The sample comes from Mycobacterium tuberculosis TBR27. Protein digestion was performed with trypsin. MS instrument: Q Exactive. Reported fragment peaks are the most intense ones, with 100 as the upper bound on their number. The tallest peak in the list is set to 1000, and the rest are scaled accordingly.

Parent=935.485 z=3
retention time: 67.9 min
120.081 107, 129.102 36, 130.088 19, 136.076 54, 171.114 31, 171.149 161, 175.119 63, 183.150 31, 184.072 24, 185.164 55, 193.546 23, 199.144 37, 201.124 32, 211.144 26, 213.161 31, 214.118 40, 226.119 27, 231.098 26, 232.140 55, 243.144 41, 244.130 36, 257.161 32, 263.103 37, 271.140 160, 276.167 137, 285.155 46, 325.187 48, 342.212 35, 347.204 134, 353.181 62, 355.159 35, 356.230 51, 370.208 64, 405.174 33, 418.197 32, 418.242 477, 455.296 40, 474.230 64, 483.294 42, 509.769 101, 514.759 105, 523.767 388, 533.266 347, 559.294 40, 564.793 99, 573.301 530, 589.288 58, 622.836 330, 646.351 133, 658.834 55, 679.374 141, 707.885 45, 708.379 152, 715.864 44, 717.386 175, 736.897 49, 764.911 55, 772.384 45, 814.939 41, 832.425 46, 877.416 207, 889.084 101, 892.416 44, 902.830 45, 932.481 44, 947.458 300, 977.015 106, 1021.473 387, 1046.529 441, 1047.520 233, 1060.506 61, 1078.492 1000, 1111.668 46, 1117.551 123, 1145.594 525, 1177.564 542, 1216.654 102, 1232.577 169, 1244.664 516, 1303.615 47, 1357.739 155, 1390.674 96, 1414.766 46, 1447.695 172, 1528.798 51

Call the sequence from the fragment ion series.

Given a precursor m/z of 935.485 and a charge of 3+, the neutral mass equals 2803.433 Da.

y ladder as read from the C-terminus, with water plus a proton (19.018) as the base:
y1 175.119: +156.101 = R
y2 276.167: +101.048 = T
y3 347.204: +71.037 = A
y4 418.242: +71.038 = A
y5 533.266: +115.024 = D
y6 646.351: +113.085 = L/I
y7 717.386: +71.035 = A
y8 877.416: +160.030 = C(+57.02)
y10 1021.473: +144.057 = a gap that fits G + S (order open)
y11 1078.492: +57.019 = G
y12 1177.564: +99.072 = V
y(n) 1390.674: +213.110 = a gap that fits G + R, or N + V (order open)
y(n) 1447.695: +57.021 = G
Last y -> MH+ (whole peptide): 1356.75 = a gap, left open

The b series is read from the N-terminus and starts from a proton (1.007):
b(n) 832.425: +831.418 = a gap, left open
b(n) 947.458: +115.033 = D
b(n) 1046.529: +99.071 = V
b(n) 1145.594: +99.065 = V
b(n) 1244.664: +99.070 = V
b(n) 1357.739: +113.075 = L/I
b(n) 1414.766: +57.027 = G
b(n) 1528.798: +114.032 = maybe N, or G + G

From b 1528.798, y 1177.564 and the neutral mass: 99.09 = V

So far the sequence reads <gap 831.418>DVVVLG<gap 114.032>VVG<gap 144.057>C(+57.02)ALDAATR, with masses in place of the unread parts. I and L are not distinguished.

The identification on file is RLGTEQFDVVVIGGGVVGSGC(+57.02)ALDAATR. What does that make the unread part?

RLGTEQF weighs 831.424, for the gap of 831.418.
GG weighs 114.043, for the gap of 114.032.
SG weighs 144.053, for the gap of 144.057.
The whole peptide comes to 2803.429 Da, against 2803.433 measured.

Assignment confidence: high, 99%
Explained peaks: 175.12 y1, 276.17 y2, 347.20 y3, 418.24 y4, 533.27 y5, 646.35 y6, 717.39 y7, 877.42 y8, 1021.47 y10, 1078.49 y11, 1177.56 y12, 589.29 y12++, 1390.67 y15, 1447.70 y16, 832.43 b7, 947.46 b8, 474.23 b8++, 1046.53 b9, 523.77 b9++, 1145.59 b10, 573.30 b10++, 1244.66 b11, 622.84 b11++, 1357.74 b12, 679.37 b12++, 1414.77 b13, 707.89 b13++, 1528.80 b15, 764.91 b15++, 772.38 y17-NH3++, 514.76 b9-H2O++, 564.79 b10-NH3++, 1216.65 a11, 171.11 LG internal, 171.15 VV-CO internal, 185.16 VI-CO internal, 199.14 VV internal, 213.16 VI internal, 214.12 GGV internal, 226.12 VGS-H2O internal, 231.10 TE internal, 244.13 VGS internal, 263.10 FD internal, 271.14 GGGV internal, 285.16 IGGG internal, 405.17 EQF internal, 120.08 F immonium, 1047.52 b9 isotope